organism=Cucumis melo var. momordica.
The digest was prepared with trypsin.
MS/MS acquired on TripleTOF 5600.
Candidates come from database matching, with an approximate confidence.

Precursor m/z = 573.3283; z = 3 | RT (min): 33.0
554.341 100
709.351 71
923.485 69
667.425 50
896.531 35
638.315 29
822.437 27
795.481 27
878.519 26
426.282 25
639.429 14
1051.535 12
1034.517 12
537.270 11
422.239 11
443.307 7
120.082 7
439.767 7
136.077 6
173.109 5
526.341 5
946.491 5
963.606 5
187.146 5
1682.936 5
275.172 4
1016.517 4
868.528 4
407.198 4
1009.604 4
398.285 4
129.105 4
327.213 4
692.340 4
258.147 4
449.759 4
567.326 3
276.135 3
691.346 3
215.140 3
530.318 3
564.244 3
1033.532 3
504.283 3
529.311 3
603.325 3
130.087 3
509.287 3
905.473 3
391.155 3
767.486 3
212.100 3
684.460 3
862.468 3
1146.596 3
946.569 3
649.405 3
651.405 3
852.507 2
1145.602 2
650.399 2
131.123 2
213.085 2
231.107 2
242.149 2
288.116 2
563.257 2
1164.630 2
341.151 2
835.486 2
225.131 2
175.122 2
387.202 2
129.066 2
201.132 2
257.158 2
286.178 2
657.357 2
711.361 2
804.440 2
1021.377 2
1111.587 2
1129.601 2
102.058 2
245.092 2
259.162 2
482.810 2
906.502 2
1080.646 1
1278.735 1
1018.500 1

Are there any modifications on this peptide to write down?
No, none to report.

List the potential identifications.
RLGVQLQTIATDFQK
Reliability: 99%

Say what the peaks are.
554.341 (b5) | 709.351 (y6) | 923.485 (y8) | 667.425 (b6) | 896.531 (b8) | 638.315 (y5) | 822.437 (y7) | 795.481 (b7) | 878.519 (b8-H2O) | 426.282 (b4) | 639.429 (a6) | 1051.535 (y9) | 1034.517 (y9-NH3) | 537.270 (y4) | 422.239 (y3) | 120.082 (F immonium) | 439.767 (b8-H2O^2+) | 187.146 (TI-CO internal) | 275.172 (y2) | 1009.604 (b9) | 398.285 (a4) | 327.213 (b3) | 258.147 (y2-NH3) | 567.326 (precursor-H2O^3+) | 276.135 (FQ internal) | 691.346 (y6-H2O) | 215.140 (TI internal) | 1033.532 (y9-H2O) | 130.087 (y1-NH3) | 905.473 (y8-H2O) | 767.486 (a7) | 650.399 (b6-NH3) | 242.149 (QL internal) | 1164.630 (y10) | 286.178 (TIA internal) | 1080.646 (b10)